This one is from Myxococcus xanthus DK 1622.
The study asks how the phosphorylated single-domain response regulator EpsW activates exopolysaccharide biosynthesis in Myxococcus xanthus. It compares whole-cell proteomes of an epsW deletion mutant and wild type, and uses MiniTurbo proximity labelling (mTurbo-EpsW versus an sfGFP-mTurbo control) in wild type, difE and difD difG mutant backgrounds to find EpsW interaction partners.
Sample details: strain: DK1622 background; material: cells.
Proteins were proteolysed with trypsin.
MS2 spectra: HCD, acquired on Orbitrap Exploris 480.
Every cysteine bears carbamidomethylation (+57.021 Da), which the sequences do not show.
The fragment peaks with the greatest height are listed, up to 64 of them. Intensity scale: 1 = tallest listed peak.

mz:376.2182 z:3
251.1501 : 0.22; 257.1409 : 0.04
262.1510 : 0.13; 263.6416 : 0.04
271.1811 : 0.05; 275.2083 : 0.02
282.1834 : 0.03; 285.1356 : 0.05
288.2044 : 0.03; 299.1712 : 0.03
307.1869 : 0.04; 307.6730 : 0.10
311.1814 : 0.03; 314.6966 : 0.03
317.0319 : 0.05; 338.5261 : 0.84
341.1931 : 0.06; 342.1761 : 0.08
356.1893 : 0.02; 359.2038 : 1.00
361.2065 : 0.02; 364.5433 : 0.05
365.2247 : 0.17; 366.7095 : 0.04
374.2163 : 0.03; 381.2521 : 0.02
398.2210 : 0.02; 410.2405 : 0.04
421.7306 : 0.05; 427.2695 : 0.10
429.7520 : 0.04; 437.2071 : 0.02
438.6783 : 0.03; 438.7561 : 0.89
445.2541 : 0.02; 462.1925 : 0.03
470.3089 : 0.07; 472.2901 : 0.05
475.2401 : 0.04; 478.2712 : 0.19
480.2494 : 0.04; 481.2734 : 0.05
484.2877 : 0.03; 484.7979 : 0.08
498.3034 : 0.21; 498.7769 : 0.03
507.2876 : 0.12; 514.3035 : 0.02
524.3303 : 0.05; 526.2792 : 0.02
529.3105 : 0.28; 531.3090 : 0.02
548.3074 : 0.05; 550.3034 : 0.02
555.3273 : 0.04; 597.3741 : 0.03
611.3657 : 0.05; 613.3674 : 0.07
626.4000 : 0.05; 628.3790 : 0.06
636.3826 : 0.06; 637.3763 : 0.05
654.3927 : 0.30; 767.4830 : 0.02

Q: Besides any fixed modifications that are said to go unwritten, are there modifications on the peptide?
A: Negative.

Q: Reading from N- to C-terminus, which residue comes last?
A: R, arginine.

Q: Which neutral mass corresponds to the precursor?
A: From (m/z − 1.00728) × 3 we get 1125.633 Da.

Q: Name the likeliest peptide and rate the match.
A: LHFTSPIRR
Estimated probability: 90%

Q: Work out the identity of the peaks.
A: {"251.1501": "b2", "271.1811": "y4^2", "314.6966": "y5^2", "338.5261": "y8^3", "342.1761": "b6^2", "365.2247": "y6^2", "398.2210": "b3", "427.2695": "y3-NH3", "429.7520": "y7-H2O^2", "438.7561": "y7^2", "498.7769": "y8-NH3^2", "507.2876": "y8^2", "524.3303": "y4-NH3", "611.3657": "y5-NH3", "628.3790": "y5"}